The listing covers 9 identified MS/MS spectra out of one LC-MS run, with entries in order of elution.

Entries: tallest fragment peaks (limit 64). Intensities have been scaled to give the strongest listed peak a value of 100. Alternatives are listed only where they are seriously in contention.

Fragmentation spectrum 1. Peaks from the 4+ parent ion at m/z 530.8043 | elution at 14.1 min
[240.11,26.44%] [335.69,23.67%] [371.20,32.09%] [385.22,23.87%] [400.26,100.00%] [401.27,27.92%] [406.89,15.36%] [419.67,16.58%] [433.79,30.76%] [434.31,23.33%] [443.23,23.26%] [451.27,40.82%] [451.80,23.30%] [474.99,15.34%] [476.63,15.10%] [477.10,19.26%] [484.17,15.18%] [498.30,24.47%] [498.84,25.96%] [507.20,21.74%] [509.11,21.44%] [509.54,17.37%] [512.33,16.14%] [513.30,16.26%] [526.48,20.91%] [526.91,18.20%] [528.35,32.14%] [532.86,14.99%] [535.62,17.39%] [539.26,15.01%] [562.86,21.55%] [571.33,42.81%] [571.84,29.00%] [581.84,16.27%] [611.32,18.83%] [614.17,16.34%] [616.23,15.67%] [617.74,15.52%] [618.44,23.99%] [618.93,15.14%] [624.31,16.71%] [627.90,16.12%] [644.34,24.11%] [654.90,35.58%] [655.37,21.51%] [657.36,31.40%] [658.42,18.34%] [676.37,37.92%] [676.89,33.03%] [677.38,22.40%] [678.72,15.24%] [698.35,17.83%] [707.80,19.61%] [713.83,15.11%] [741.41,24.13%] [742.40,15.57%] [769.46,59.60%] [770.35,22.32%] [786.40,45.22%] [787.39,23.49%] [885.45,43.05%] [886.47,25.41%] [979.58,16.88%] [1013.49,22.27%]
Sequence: SAKRPSAAPIKQVEEKPQR
Probability: 99%
Monoisotopic mass: 2119.1862 Da
Share of listed intensity explained: 51%
Peaks accounted for: 400.26 y(3)+ | 528.35 y(4)+ | 657.36 y(5)+ | 786.40 y(6)+ | 885.45 y(7)+ | 1013.49 y(8)+ | 571.33 y(9)++ | 627.90 y(10)++ | 676.37 y(11)++ | 451.27 y(11)+++ | 654.90 y(17)+++ | 698.35 b(7)+ | 769.46 b(8)+ | 385.22 b(8)++ | 433.79 b(9)++ | 979.58 b(10)+ | 618.44 b(12)++ | 512.33 a(5)+ | 741.41 a(8)+ | 443.23 b(4)+ or y(7)++ | 526.48 precursor-H2O++++ | 401.27 y(3)+ 13C | 770.35 b(8)+ 13C | 787.39 y(6)+ 13C | 886.47 y(7)+ 13C

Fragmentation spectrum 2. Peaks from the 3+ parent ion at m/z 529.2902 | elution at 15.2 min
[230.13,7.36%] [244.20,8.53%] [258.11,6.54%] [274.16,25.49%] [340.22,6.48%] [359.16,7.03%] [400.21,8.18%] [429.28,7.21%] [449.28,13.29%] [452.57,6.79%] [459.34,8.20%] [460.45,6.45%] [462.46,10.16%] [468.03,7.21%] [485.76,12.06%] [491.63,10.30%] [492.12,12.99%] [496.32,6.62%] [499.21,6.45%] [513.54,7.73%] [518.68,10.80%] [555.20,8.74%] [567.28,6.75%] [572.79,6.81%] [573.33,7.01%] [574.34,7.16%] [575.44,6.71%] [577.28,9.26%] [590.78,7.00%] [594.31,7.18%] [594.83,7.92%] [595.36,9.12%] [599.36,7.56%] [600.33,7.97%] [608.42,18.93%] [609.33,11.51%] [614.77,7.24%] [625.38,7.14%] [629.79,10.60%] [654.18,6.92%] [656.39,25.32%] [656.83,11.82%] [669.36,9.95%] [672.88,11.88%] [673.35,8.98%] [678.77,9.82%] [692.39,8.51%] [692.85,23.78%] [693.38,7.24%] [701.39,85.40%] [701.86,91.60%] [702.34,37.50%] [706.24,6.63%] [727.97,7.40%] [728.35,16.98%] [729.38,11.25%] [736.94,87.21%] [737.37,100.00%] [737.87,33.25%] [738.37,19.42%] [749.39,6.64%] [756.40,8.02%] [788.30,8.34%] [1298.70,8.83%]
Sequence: IQIISTDSAVASPQR
Probability: 90%
Monoisotopic mass: 1584.8471 Da
Share of listed intensity explained: 19%
Peaks accounted for: 400.21 y(3)+ | 244.20 y(4)++ | 728.35 y(7)+ | 672.88 y(13)++ | 737.37 y(14)++ | 555.20 b(5)+ | 656.39 b(6)+ | 727.97 y(14)-H2O++

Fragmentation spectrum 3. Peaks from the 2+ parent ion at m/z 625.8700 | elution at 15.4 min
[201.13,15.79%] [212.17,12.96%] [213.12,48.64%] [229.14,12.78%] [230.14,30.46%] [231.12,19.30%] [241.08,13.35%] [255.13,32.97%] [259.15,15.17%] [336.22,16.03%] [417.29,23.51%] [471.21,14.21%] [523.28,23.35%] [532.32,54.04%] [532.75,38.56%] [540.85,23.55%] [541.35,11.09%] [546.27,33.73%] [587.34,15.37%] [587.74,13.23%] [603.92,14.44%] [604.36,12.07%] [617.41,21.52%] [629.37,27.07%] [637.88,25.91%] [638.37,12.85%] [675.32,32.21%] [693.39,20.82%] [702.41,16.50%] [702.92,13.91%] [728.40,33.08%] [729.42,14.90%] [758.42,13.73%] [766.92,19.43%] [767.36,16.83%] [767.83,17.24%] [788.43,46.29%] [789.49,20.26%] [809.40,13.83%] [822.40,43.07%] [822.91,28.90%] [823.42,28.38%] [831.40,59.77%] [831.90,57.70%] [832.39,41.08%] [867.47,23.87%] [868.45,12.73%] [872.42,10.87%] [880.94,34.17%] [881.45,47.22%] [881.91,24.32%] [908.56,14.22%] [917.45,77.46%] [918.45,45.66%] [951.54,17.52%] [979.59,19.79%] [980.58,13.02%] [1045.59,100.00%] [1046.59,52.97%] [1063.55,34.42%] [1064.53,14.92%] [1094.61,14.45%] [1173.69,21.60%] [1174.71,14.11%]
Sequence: VAPVRVGTQAPR
Probability: 90%
Monoisotopic mass: 1249.7255 Da
Share of listed intensity explained: 14%
Peaks accounted for: 471.21 y(4)+ | 629.37 y(6)+ | 728.40 y(7)+ | 540.85 y(10)++ | 523.28 b(5)+ | 908.56 b(9)+ | 979.59 b(10)+ | 867.47 y(8)-NH3+ | 604.36 b(6)-H2O+ | 729.42 y(7)+ 13C | 868.45 y(8)-NH3+ 13C | 980.58 b(10)+ 13C

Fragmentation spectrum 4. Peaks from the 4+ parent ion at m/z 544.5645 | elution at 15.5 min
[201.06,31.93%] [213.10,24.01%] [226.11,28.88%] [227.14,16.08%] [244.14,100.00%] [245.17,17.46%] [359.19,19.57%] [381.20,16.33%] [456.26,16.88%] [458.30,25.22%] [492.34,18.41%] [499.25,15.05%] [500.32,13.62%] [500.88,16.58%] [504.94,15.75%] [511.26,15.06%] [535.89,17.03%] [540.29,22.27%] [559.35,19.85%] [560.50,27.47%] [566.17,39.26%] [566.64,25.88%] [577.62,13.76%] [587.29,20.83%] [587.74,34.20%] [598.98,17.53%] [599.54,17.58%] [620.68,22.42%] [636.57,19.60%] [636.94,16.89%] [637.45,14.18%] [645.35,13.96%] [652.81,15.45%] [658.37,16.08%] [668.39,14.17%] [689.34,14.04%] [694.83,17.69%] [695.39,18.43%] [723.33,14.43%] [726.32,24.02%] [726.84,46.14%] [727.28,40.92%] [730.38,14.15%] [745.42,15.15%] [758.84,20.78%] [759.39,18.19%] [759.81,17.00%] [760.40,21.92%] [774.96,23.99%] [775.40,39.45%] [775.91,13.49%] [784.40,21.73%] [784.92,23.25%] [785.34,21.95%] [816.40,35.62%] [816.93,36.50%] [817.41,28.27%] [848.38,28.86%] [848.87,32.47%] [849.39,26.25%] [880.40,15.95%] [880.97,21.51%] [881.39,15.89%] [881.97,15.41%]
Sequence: SPSKVKPPVRNPQNSTVLAR
Probability: 90%
Monoisotopic mass: 2174.2284 Da
Share of listed intensity explained: 22%
Peaks accounted for: 359.19 y(3)+ | 458.30 y(4)+ | 559.35 y(5)+ | 760.40 y(7)+ | 726.84 y(13)++ | 775.40 y(14)++ | 201.06 b(4)++ | 499.25 b(5)+ | 244.14 a(3)+

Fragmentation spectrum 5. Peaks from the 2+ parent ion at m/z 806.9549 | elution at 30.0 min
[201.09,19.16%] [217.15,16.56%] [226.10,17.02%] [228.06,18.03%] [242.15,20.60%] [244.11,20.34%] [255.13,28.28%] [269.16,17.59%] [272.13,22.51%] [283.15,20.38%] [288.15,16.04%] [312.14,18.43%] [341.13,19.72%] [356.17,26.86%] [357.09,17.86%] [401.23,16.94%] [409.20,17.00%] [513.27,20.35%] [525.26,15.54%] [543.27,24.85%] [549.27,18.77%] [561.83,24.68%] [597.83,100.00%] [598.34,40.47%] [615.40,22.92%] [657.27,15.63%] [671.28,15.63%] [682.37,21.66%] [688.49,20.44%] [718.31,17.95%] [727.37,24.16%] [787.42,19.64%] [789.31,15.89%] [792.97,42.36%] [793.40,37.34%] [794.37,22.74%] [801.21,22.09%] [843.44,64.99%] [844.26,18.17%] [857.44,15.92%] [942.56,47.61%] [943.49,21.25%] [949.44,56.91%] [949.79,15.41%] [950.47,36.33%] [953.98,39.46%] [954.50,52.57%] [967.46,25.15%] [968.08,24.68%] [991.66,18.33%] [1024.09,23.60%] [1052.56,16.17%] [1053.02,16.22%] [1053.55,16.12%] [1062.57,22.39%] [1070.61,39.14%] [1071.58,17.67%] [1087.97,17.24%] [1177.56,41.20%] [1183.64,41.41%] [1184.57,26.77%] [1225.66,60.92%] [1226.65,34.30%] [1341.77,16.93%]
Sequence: AAESALQVVEKLQAR
Probability: 90%
Monoisotopic mass: 1611.8944 Da
Share of listed intensity explained: 33%
Peaks accounted for: 615.40 y(5)+ | 843.44 y(7)+ | 942.56 y(8)+ | 1070.61 y(9)+ | 1183.64 y(10)+ | 1341.77 y(12)+ | 272.13 b(3)+ | 543.27 b(6)+ | 671.28 b(7)+ | 228.06 y(2)-H2O+ | 356.17 y(3)-H2O+ | 598.34 y(5)-NH3+ | 727.37 y(6)-NH3+ | 1052.56 y(9)-H2O+ | 341.13 b(4)-H2O+ | 525.26 b(6)-H2O+ | 244.11 a(3)+ | 844.26 y(7)+ 13C | 943.49 y(8)+ 13C | 1071.58 y(9)+ 13C | 1184.57 y(10)+ 13C

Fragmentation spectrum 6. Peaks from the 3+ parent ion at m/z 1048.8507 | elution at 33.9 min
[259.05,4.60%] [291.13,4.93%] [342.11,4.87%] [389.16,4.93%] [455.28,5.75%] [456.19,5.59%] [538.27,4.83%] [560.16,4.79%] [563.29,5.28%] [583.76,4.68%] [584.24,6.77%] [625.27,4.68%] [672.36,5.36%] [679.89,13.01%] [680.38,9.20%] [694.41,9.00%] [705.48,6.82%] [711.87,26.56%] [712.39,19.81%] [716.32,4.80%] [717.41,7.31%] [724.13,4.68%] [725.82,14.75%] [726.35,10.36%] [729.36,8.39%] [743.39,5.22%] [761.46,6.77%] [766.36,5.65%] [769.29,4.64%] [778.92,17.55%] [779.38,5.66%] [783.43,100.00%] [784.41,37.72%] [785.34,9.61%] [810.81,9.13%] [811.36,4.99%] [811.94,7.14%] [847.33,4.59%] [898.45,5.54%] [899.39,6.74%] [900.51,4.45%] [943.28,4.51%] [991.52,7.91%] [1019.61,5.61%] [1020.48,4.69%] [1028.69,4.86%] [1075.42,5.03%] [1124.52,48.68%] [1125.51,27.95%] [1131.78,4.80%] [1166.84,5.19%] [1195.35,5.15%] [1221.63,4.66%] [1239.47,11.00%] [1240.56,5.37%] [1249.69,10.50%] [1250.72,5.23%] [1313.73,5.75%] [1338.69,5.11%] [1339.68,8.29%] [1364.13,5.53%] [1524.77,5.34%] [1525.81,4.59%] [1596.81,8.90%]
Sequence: IGLAEEIRHM[Oxidation]FHVAWVDPEDPYKGYR
Probability: 90%
Monoisotopic mass: 3143.5287 Da
Share of listed intensity explained: 47%
Peaks accounted for: 783.43 y(6)+ | 898.45 y(7)+ | 1124.52 y(9)+ | 1239.47 y(10)+ | 1338.69 y(11)+ | 1524.77 y(12)+ | 726.35 b(7)+ | 1019.61 b(9)+ | 583.76 b(10)++ | 1313.73 b(11)+ | 725.82 b(12)++ | 810.81 b(14)++ | 784.41 y(6)+ 13C | 1125.51 y(9)+ 13C | 1240.56 y(10)+ 13C | 1525.81 y(12)+ 13C

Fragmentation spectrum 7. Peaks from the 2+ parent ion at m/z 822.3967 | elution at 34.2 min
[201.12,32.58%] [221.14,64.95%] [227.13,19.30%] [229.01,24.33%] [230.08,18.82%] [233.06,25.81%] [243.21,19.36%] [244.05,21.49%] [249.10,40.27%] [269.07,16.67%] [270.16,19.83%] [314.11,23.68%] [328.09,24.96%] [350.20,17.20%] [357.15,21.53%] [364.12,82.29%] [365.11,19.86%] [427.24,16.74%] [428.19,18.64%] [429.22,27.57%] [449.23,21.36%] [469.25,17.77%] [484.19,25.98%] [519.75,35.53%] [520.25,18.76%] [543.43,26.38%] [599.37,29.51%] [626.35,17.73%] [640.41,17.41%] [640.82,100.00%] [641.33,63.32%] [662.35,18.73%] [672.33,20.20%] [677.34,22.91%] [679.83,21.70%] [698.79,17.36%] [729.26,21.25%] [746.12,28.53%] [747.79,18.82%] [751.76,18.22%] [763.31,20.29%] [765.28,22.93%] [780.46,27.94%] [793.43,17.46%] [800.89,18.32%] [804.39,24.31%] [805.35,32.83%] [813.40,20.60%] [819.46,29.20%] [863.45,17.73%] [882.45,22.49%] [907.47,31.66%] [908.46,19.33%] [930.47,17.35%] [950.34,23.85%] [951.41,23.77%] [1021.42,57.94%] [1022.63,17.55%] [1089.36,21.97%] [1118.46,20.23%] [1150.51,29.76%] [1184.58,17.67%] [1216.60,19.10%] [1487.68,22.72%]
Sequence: TFDLEAMFEQTRR
Probability: 90%
Monoisotopic mass: 1642.7773 Da
Share of listed intensity explained: 32%
Peaks accounted for: 484.19 y(7)++ | 519.75 y(8)++ | 640.82 y(10)++ | 249.10 b(2)+ | 364.12 b(3)+ | 677.34 b(6)+ | 314.11 y(2)-NH3+ | 672.33 y(5)-NH3+ | 819.46 y(6)-NH3+ | 1150.51 y(9)-NH3+ | 221.14 a(2)+ | 449.23 a(4)+ | 813.40 precursor-H2O++ | 365.11 b(3)+ 13C

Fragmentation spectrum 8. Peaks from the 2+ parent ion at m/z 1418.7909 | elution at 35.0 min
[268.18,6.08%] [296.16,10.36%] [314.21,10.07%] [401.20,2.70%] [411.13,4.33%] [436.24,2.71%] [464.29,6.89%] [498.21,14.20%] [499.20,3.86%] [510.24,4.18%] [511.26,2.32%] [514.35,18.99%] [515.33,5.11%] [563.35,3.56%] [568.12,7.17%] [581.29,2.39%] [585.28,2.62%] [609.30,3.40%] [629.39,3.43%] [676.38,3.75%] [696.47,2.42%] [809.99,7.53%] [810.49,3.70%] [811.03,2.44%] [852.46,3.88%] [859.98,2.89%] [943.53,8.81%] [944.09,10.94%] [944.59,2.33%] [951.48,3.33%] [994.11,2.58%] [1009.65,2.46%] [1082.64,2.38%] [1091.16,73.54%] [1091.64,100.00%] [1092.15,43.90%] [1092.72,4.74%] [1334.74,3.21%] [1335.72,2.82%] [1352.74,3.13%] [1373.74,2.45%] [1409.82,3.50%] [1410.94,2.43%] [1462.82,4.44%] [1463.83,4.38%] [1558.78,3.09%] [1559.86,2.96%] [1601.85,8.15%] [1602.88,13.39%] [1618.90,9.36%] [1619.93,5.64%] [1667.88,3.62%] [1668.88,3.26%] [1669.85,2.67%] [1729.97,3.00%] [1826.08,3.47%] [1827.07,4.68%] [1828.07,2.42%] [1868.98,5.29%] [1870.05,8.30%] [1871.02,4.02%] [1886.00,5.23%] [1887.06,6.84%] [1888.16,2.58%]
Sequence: ASPSPTDPVVPAVPIGPPPAGFRDILLR
Probability: 90%
Monoisotopic mass: 2835.5647 Da
Share of listed intensity explained: 35%
Peaks accounted for: 401.20 y(3)+ | 514.35 y(4)+ | 629.39 y(5)+ | 1618.90 y(15)+ | 809.99 y(15)++ | 1886.00 y(18)+ | 943.53 y(18)++ | 1091.16 y(21)++ | 852.46 b(9)+ | 951.48 b(10)+ | 1334.74 y(12)-NH3+ | 1601.85 y(15)-NH3+ | 1868.98 y(18)-NH3+ | 1887.06 b(21)-H2O+ | 1409.82 precursor-H2O++ | 515.33 y(4)+ 13C | 1335.72 y(12)-NH3+ 13C | 1619.93 y(15)+ 13C | 1888.16 b(21)-H2O+ 13C

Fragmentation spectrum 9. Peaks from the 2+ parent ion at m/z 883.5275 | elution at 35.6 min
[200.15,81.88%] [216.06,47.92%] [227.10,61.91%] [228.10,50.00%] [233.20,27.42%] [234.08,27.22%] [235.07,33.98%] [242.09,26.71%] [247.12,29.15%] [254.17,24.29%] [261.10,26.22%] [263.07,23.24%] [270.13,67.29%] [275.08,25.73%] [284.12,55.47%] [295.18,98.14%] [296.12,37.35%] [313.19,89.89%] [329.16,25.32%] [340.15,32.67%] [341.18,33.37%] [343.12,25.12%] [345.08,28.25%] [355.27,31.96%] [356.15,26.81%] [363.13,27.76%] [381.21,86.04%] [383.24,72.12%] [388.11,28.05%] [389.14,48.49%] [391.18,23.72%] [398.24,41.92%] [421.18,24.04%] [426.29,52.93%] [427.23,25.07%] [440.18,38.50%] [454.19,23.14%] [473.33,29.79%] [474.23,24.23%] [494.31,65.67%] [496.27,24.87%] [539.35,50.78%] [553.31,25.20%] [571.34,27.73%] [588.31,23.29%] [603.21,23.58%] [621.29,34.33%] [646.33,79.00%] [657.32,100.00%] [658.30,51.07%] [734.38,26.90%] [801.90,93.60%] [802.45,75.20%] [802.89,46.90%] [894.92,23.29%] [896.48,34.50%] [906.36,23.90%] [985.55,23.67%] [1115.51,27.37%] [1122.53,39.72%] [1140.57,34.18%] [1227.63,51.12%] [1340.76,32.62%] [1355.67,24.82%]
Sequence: AKLIILENTIYLFSK
Probability: 99%
Monoisotopic mass: 1765.0390 Da
Share of listed intensity explained: 32%
Peaks accounted for: 234.08 y(2)+ | 381.21 y(3)+ | 494.31 y(4)+ | 657.32 y(5)+ | 985.55 y(8)+ | 1227.63 y(10)+ | 1340.76 y(11)+ | 200.15 b(2)+ | 313.19 b(3)+ | 426.29 b(4)+ | 539.35 b(5)+ | 363.13 y(3)-H2O+ | 295.18 b(3)-H2O+ | 658.30 y(5)+ 13C

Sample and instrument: Taxon: Homo sapiens. Digestion of the proteins employed trypsin. The spectra come from LTQ Orbitrap, and fragmentation was by HCD. Fragment masses are of low resolution, good to about 0.5 m/z.